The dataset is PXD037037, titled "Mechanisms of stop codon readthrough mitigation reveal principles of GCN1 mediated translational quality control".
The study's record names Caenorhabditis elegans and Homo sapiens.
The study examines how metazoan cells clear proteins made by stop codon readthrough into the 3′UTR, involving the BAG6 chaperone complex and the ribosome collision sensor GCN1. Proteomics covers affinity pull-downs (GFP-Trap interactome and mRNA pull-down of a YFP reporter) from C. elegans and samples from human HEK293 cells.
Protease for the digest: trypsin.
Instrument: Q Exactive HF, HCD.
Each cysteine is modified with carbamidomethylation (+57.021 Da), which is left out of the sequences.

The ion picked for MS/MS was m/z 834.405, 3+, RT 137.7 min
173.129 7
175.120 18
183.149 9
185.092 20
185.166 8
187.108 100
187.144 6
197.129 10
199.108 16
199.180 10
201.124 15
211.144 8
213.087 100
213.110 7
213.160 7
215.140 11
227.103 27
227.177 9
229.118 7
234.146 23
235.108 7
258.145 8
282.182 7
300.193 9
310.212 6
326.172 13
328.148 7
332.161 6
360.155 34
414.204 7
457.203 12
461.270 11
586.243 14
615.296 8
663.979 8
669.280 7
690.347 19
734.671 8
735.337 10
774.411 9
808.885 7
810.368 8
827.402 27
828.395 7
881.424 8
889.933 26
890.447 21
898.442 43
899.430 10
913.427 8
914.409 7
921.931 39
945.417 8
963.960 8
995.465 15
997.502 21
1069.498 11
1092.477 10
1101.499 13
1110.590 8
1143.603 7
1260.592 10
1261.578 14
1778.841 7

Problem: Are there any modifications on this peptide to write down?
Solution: Yes, oxidation on M12.

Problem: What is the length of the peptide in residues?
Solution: The peptide is 22 residues long.

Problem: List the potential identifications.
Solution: SVLPDFPETEEM[Oxidation]LVAHNDNLSK (0.99)

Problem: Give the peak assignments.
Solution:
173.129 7 ?
175.120 18 ?
183.149 9 ?
185.092 20 ?
185.166 8 ?
187.108 100 b2
187.144 6 ?
197.129 10 ?
199.108 16 ?
199.180 10 ?
201.124 15 ?
211.144 8 ?
213.087 100 ?
213.110 7 ?
213.160 7 ?
215.140 11 ?
227.103 27 ?
227.177 9 ?
229.118 7 ?
234.146 23 y2
235.108 7 ?
258.145 8 ?
282.182 7 b3-H2O
300.193 9 b3
310.212 6 int. VLP
326.172 13 int. LPD
328.148 7 int. PET
332.161 6 ?
360.155 34 int. PDF
414.204 7 y7 2+
457.203 12 int. NDNL
461.270 11 y4
586.243 14 ?
615.296 8 ?
663.979 8 ?
669.280 7 ?
690.347 19 y6
734.671 8 y19 3+
735.337 10 ?
774.411 9 ?
808.885 7 y14 2+
810.368 8 y7-NH3
827.402 27 y7
828.395 7 precursor-H2O 3+
881.424 8 ?
889.933 26 y16-CH4SO 2+
890.447 21 ?
898.442 43 y8
899.430 10 ?
913.427 8 y16-NH3 2+
914.409 7 ?
921.931 39 y16 2+
945.417 8 ?
963.960 8 ?
995.465 15 y17 2+
997.502 21 y9
1069.498 11 ?
1092.477 10 ?
1101.499 13 y19 2+
1110.590 8 y10
1143.603 7 ?
1260.592 10 ?
1261.578 14 ?
1778.841 7 ?